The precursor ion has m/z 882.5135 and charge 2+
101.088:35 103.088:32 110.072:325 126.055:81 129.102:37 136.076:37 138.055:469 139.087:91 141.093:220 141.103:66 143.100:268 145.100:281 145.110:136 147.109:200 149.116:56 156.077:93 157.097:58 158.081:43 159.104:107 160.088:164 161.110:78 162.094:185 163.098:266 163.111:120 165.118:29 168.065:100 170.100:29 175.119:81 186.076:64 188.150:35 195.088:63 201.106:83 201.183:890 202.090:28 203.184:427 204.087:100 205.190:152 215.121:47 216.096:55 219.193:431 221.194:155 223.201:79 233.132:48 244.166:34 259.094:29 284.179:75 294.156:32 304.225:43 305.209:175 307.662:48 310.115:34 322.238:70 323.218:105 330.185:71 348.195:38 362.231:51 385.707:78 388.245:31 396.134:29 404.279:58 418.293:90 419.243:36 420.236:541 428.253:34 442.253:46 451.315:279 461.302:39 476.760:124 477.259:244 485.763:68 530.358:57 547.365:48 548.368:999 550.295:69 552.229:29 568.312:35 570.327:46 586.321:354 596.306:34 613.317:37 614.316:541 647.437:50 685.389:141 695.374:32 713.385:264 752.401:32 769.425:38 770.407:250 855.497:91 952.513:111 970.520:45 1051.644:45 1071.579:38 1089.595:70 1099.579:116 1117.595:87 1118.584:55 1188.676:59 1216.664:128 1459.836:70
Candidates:
#1 [+304.2054]-N[+0.9840]GHVGISFVPK[+304.2054]	99%
PTMs: an iTRAQ 8-plex tag on the N-terminus, deamidation on N1 and an iTRAQ 8-plex tag on K11
Calculated mass: 1763.0191 Da
Error: -3.8 ppm
Intensity explained: 42%
Cleavages seen: 10 of 10
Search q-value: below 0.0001
From protein: Filamin-A (FLNA, P21333)
Peak identities: y1 at 451.32 | y2 at 548.37 | y3 at 647.44 | y7 at 1051.64 | b1 at 420.24 | b2 at 477.26 | b3 at 614.32 | b4 at 713.39 | b5 at 770.41 | b5(2+) at 385.71 | b6(2+) at 442.25 | b7 at 970.52 | b7(2+) at 485.76 | b8 at 1117.60 | b9 at 1216.66 | y2-H2O at 530.36 | b3-H2O at 596.31 | b4-H2O at 695.37 | b5-H2O at 752.40 | b7-H2O at 952.51 | b7-H2O(2+) at 476.76 | b8-H2O at 1099.58 | b8-H2O(2+) at 550.30 | a3 at 586.32 | a4 at 685.39 | a8 at 1089.60 | internal-GHV at 294.16 | imm H at 110.07 | cleaved tag at 305.21

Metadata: Source organism: Homo sapiens. Conditions of this sample: material: uterosacral ligament connective tissue. Digestion enzyme: trypsin. Instrument = Q Exactive.